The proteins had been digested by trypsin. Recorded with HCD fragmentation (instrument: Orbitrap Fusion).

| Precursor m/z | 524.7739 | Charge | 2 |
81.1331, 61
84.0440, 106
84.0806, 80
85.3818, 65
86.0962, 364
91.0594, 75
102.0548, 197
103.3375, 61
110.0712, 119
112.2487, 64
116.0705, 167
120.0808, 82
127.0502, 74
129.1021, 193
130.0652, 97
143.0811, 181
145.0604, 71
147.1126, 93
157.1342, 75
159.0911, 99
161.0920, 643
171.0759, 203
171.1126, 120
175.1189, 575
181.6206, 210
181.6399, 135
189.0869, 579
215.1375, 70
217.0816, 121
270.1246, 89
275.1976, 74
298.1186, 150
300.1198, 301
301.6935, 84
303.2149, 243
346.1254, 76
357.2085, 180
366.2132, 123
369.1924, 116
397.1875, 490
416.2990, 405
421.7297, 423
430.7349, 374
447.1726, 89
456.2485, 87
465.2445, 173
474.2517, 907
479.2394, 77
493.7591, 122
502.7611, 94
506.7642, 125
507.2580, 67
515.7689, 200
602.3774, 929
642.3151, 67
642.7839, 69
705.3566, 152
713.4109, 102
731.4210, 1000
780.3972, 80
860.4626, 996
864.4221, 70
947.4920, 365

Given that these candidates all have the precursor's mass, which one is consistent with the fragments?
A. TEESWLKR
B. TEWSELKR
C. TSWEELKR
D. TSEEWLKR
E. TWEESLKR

Answer: D
b and y ions with a match: 8 for A, 5 for B, 8 for C, 13 for D and 5 for E.

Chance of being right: 99%
Fragment annotation: 731.4210 (y(5)); 860.4626 (y(6)); 602.3774 (y(4)); 474.2517 (y(7)^2); 161.0920 (a(2)); 189.0869 (b(2)); 175.1189 (y(1)); 421.7297 (y(6)-H2O^2); 416.2990 (y(3)); 430.7349 (y(6)^2); 947.4920 (y(7)); 86.0962 (Imm-L/I); 300.1198 (b(3)-H2O); 303.2149 (y(2)); 171.0759 (b(2)-H2O); 515.7689 (precursor-H2O^2); 102.0548 (Imm-E); 357.2085 (y(5)-H2O^2); 465.2445 (y(7)-H2O^2); 366.2132 (y(5)^2); 217.0816 (int(SE)); 84.0440 (Imm-E-H2O); 713.4109 (y(5)-H2O); 159.0911 (Imm-W); 447.1726 (b(4)); 301.6935 (y(4)^2); 84.0806 (Imm-K-NH3); 346.1254 (int(SEE))